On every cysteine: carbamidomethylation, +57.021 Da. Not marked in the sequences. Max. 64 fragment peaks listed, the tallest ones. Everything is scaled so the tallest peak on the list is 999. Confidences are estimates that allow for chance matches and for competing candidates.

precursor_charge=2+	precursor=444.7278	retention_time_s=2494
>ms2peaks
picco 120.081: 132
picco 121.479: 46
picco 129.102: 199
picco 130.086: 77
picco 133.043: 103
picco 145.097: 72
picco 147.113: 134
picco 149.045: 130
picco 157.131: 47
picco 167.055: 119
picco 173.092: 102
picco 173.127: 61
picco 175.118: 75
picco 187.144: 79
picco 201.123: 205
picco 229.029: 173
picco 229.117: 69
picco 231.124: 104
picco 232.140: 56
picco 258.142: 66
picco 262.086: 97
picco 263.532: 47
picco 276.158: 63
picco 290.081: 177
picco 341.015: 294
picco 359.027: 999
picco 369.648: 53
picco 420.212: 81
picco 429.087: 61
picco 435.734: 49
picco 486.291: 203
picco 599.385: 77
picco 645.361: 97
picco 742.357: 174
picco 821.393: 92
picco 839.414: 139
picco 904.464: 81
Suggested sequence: CELPLEK
Match confidence: 0.90
Other contenders: none close
Mods: only the fixed ones
Chemical formula: C38H65N9O13S
Theoretical neutral mass: 887.4423 Da
Precursor error: -1.4 ppm
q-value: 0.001
Source protein: Rho guanine nucleotide exchange factor TIAM2 (TIAM2, Q8IVF5)
Position in protein: 1464-1470
Species: Homo sapiens
Neutral mass: 887.441 Da
Peak labels:
- y4, 486.29
- y1-H2O, 129.10
- b2, 290.08
- b6, 742.36
- y1, 147.11
- a1, 133.04
- a2, 262.09
- y5, 599.39
- y1-NH3, 130.09
- y2-H2O, 258.14
- y2, 276.16
- p-H2O^2+, 435.73

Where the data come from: Organism(s): Homo sapiens. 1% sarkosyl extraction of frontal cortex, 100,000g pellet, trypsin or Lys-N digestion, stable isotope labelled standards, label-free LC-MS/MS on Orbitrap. Conditions of this sample: material: frontal cortex; clinical group: Alzheimer's disease. Protease used: trypsin. The measurements used Orbitrap Eclipse as the mass spectrometer and HCD for fragmentation.